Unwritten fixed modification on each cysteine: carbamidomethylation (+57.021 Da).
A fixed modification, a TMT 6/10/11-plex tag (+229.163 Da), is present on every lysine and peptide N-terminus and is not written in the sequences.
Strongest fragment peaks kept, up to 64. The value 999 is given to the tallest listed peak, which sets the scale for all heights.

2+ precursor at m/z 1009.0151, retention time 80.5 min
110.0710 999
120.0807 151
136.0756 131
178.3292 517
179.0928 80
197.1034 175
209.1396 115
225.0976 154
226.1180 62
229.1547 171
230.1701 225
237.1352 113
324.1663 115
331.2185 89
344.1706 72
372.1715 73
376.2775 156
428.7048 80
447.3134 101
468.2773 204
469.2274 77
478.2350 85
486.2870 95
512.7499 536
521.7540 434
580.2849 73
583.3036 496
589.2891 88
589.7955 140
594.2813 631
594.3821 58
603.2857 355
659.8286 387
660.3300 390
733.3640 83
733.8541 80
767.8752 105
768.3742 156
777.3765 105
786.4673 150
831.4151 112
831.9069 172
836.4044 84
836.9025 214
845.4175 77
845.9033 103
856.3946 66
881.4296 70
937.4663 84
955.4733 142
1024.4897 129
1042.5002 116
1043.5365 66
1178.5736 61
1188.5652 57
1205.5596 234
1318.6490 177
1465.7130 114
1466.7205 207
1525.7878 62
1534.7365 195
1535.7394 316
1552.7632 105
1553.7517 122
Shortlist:
  THN(+0.98)GESVSYLFSHVPL (almost certain, 99%)
Molecular formula: C89[13C]4H138N21[15N]O28 | Calculated monoisotopic mass: 2016.0155 Da | Precursor mass error: +0.0 ppm | Matched intensity: 72% | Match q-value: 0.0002
Peak identities:
110.0710 999 immonium H
120.0807 151 immonium F
136.0756 131 immonium Y
178.3292 517 unassigned
179.0928 80 unassigned
197.1034 175 internal SH-28
209.1396 115 internal HV-28
225.0976 154 internal SH
226.1180 62 unassigned
229.1547 171 y2
230.1701 225 whole tag
237.1352 113 internal HV
324.1663 115 internal SHV
331.2185 89 b1
344.1706 72 unassigned
372.1715 73 unassigned
376.2775 156 unassigned
428.7048 80 unassigned
447.3134 101 unassigned
468.2773 204 b2
469.2274 77 unassigned
478.2350 85 unassigned
486.2870 95 unassigned
512.7499 536 b8-18(2+)
521.7540 434 b8(2+)
580.2849 73 unassigned
583.3036 496 b3
589.2891 88 unassigned
589.7955 140 unassigned
594.2813 631 b9-18(2+)
594.3821 58 unassigned
603.2857 355 b9(2+)
659.8286 387 b10(2+)
660.3300 390 b10(2+)+i
733.3640 83 b11(2+)
733.8541 80 unassigned
767.8752 105 b12-18(2+)
768.3742 156 b12-18(2+)+i
777.3765 105 unassigned
786.4673 150 unassigned
831.4151 112 unassigned
831.9069 172 unassigned
836.4044 84 b13-18(2+)
836.9025 214 b13-17(2+)
845.4175 77 unassigned
845.9033 103 unassigned
856.3946 66 b6
881.4296 70 unassigned
937.4663 84 b7-18
955.4733 142 b7
1024.4897 129 b8-18
1042.5002 116 b8
1043.5365 66 unassigned
1178.5736 61 unassigned
1188.5652 57 unassigned
1205.5596 234 b9
1318.6490 177 b10
1465.7130 114 b11
1466.7205 207 unassigned
1525.7878 62 unassigned
1534.7365 195 b12-18
1535.7394 316 b12-18+i
1552.7632 105 b12
1553.7517 122 unassigned

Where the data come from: The sample was prepared from Homo sapiens. Sample details: material: cultured cells. Proteolytic enzyme: trypsin. Peptides were fragmented with HCD and the spectra were recorded on Orbitrap Fusion Lumos.